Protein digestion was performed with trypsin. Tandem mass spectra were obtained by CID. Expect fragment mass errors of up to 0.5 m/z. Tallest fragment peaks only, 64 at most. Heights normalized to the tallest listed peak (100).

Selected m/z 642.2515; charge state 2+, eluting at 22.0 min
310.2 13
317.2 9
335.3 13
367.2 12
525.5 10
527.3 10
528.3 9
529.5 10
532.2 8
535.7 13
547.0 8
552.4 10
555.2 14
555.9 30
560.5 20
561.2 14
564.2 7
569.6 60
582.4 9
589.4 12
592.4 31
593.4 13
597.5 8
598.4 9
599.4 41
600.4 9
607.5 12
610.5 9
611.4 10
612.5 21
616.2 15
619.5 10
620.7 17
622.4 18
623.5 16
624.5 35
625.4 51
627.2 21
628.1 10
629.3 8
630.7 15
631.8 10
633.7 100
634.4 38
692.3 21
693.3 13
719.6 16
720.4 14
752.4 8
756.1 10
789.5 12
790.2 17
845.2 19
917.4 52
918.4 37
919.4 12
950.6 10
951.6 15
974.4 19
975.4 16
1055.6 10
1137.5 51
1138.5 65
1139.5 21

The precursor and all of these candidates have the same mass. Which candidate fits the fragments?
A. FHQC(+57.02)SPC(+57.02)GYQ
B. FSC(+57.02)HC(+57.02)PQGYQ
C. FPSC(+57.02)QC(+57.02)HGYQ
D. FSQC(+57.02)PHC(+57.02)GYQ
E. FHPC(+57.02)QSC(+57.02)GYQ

Option B. In terms of matched b and y ions, the counts are 8 for A, 12 for B, 7 for C, 9 for D and 8 for E.

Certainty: very high
Marked peaks: y2+ 310.2, y3+ 367.2, y8++ 525.5, b4+ 532.2, y5+ 592.4, y5+ isotope 593.4, precursor-H2O++ 633.7, b5+ 692.3, y6+ 752.4, b7+ 917.4, b7+ isotope 918.4, b8+ 974.4, b9+ 1137.5